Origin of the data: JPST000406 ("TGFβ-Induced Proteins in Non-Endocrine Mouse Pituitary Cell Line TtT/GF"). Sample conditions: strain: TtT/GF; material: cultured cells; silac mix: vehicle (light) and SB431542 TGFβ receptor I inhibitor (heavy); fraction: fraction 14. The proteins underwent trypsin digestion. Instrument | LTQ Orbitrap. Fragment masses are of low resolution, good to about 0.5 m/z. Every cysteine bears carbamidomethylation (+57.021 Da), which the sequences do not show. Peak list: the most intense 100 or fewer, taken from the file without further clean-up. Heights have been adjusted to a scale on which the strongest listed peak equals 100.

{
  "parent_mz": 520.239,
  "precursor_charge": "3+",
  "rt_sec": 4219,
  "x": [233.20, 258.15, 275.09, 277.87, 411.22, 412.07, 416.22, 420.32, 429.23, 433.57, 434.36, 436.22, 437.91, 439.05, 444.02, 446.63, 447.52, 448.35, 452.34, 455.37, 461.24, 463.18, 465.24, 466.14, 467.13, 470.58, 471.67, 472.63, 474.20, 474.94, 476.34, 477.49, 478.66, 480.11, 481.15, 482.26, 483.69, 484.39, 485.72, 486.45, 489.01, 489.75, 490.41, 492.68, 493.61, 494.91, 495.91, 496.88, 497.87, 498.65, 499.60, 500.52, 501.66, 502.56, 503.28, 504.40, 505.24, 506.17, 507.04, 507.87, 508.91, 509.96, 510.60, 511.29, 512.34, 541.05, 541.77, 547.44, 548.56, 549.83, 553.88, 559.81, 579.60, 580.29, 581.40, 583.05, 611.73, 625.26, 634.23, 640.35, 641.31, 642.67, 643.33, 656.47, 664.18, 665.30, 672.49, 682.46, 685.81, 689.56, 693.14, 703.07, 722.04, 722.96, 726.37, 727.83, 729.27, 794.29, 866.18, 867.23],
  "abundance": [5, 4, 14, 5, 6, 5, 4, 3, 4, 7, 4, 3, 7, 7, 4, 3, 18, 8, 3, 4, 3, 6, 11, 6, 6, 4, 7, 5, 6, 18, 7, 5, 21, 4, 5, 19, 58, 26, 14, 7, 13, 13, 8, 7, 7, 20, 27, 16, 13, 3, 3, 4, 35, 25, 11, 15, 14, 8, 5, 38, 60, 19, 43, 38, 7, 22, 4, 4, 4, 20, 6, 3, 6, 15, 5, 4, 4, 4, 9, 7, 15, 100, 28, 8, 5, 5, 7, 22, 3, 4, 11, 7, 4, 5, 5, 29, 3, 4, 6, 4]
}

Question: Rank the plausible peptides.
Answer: {"NCWQNYLDFHR[Label:13C(6)]": "99%"}

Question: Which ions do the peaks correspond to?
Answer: 275.09 b2, 461.24 b3, 465.24 y3, 485.72 y7^2, 549.83 y8^2, 580.29 y4, 581.40 y4 iso1, 642.67 y9^2